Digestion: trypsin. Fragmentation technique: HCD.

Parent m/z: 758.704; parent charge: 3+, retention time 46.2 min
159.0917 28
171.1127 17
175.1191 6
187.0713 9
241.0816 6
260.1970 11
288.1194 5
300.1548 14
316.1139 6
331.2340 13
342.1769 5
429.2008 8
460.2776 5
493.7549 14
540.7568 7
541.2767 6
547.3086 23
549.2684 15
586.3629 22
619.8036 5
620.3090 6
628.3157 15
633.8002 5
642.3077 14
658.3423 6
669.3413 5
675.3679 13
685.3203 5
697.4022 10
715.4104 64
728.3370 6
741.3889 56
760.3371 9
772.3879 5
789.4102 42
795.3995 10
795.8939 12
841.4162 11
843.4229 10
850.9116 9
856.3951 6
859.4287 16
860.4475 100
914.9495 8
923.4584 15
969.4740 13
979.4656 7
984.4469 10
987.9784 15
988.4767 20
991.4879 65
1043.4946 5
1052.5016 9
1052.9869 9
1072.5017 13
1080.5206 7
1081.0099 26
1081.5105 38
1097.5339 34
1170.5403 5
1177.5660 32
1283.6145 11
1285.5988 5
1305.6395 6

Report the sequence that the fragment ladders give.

The precursor m/z of 758.704 at charge 3+ translates to a neutral mass of 2273.090 Da.

y ladder as read from the C-terminus, with water plus a proton (19.018) as the base:
y2 260.1970: +241.1792 = a gap consistent with K + L/I
y3 331.2340: +71.0370 = A
y4 460.2776: +129.0436 = E
y5 547.3086: +87.0310 = S
y6 675.3679: +128.0593 = Q
y7 789.4102: +114.0423 = N
y8 860.4475: +71.0373 = A
y9 991.4879: +131.0404 = M
y10 1177.5660: +186.0781 = W
Difference between MH+ and the last y ion: 1096.53 = an open gap

b ladder as read from the N-terminus, with a proton (1.007) as the base:
b2 171.1127: +170.1054 = a gap consistent with A + V, or G + L/I
b3 300.1548: +129.0421 = E
b4 429.2008: +129.0460 = E
b6 685.3203: +256.1195 = perhaps Q + Q
b7 841.4162: +156.0959 = R
b8 969.4740: +128.0578 = Q
b9 1097.5339: +128.0599 = Q
b10 1283.6145: +186.0806 = W

What the steps support is (170.1054 Da)EE(256.1195 Da)RQQWMANQSEA(241.1792 Da); they leave the rest open.

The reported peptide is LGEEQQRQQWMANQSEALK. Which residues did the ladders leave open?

- LG: calculated 170.106, observed 170.1054
- QQ: calculated 256.117, observed 256.1195
- LK: calculated 241.179, observed 241.1792
Total: 2273.086 Da calculated, 2273.090 Da from the precursor.

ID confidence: firm
Ion assignments: immonium W at 159.0917, b2 at 171.1127, GE internal at 187.0713, y2 at 260.1970, SEA internal at 288.1194, b3 at 300.1548, GEE internal at 316.1139, y3 at 331.2340, b4 at 429.2008, y4 at 460.2776, b9-NH3++ at 540.7568, y5 at 547.3086, b9++ at 549.2684, b10-NH3++ at 633.8002, b10++ at 642.3077, y6-NH3 at 658.3423, y6 at 675.3679, b6 at 685.3203, y7-NH3 at 772.3879, y7 at 789.4102, y13++ at 795.3995, y13++ M+1 at 795.8939, b7 at 841.4162, y8-NH3 at 843.4229, y14-NH3++ at 850.9116, y14++ at 859.4287, y8 at 860.4475, y15-NH3++ at 914.9495, y15++ at 923.4584, b8 at 969.4740, y16-NH3++ at 979.4656, y16++ at 987.9784, y16++ M+1 at 988.4767, y9 at 991.4879, y17-H2O++ at 1043.4946, y17++ at 1052.5016, y18-NH3++ at 1072.5017, y18++ at 1081.0099, y18++ M+1 at 1081.5105, b9 at 1097.5339, y10 at 1177.5660, b10 at 1283.6145